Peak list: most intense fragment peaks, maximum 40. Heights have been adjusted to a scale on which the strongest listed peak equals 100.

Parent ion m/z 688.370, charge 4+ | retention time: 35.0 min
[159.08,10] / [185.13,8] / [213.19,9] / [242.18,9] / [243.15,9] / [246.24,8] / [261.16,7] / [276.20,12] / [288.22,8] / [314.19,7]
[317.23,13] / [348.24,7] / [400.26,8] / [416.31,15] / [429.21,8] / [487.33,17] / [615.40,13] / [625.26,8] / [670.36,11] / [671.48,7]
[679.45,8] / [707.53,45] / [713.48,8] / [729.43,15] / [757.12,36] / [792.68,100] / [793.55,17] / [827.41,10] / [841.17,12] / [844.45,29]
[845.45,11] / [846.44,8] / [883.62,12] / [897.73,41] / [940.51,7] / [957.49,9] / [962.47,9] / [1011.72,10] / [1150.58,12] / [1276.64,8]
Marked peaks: 246.24 is y2, 317.23 is y3, 416.31 is y4, 487.33 is y5, 615.40 is y6, 729.43 is y7, 844.45 is y8, 957.49 is y9, 159.08 is b2, 846.44 is b8, 1276.64 is b12, 707.53 is b13^2+, 757.12 is b14^2+, 792.68 is b15^2+, 841.17 is b16^2+, 897.73 is b17^2+, 1011.72 is b19^2+, 827.41 is y8-NH3, 940.51 is y9-NH3, 288.22 is b3-H2O, 713.48 is b7-H2O, 845.45 is y8 M+1
Sequences that fit:
1) ASFKPAEDLCTLHVAPILDNQAVAVK [0.99]
Modified residues: none | Molecular formula: C123H200N32O37S | Theoretical neutral mass: 2749.4473 Da | Source protein: Podocalyxin (Podxl, Q9R0M4) | Protein's organism: Mus musculus | Order not fixed by the main ion series: A1-S2, F3-D8, L9-L12, V25-K26

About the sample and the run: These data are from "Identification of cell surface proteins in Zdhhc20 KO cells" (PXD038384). Sample origin: Mus musculus. Cell surface proteins biotinylated with Sulfo-NHS-SS-biotin and enriched, then digested; about 1 µg loaded on Evotips and separated on an Evosep One (15 cm column, 44 min) coupled to an Orbitrap Fusion Lumos, positive mode, with ion trap CID MS2. Experimental condition: material: pancreatic cancer cells; genotype: wild type (parental); extract: cell surface biotinylation enrichment. Peptides were generated by digestion with trypsin. The fragmentation method was HCD, and the measurements were made on Orbitrap Fusion Lumos. The fragment scans are low resolution (about ±0.5 m/z).